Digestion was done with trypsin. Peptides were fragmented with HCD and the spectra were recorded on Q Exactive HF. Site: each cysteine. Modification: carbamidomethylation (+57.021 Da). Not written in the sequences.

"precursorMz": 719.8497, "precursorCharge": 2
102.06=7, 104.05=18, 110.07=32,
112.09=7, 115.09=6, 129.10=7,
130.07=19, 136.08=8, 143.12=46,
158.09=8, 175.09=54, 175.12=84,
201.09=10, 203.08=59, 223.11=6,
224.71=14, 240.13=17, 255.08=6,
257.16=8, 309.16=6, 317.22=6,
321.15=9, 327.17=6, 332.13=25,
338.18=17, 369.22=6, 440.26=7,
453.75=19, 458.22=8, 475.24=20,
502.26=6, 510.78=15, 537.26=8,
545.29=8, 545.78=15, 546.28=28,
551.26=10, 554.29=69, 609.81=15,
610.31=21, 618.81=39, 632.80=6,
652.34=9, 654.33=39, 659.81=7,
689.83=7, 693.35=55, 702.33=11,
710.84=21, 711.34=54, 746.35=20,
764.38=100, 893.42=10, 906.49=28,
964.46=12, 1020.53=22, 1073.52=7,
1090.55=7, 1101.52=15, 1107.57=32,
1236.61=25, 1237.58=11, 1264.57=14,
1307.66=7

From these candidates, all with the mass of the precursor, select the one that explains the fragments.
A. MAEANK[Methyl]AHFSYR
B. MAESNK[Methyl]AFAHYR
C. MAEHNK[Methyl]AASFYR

B.

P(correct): 0.90
Peak annotations: 764.38 -> y6; 175.12 -> y1; 554.29 -> y9²⁺; 203.08 -> b2; 693.35 -> y5; 711.34 -> prec-NH3²⁺; 175.09 -> a2; 654.33 -> y11²⁺; 618.81 -> y10²⁺; 1107.57 -> y9; 110.07 -> Imm-H; 546.28 -> y4; 906.49 -> y7; 332.13 -> b3; 1236.61 -> y10; 1020.53 -> y8; 610.31 -> y10-NH3²⁺; 710.84 -> prec-H2O²⁺; 475.24 -> y3; 746.35 -> b7; 453.75 -> y7²⁺; 104.05 -> Imm-M; 338.18 -> y2; 510.78 -> y8²⁺; 609.81 -> y10-H2O²⁺; 1101.52 -> b10; 545.78 -> y9-NH3²⁺; 1264.57 -> b11; 964.46 -> b9; 201.09 -> int(AE); 551.26 -> b10²⁺; 893.42 -> b8; 321.15 -> y2-NH3; 458.22 -> y3-NH3; 545.29 -> y9-H2O²⁺; 257.16 -> int(NK[Methyl]); 158.09 -> y1-NH3; 136.08 -> Imm-Y; 1073.52 -> a10; 1307.66 -> y11; 112.09 -> Imm-R-NH3; 1090.55 -> y9-NH3; 102.06 -> Imm-E; 502.26 -> y8-NH3²⁺; 632.80 -> b11²⁺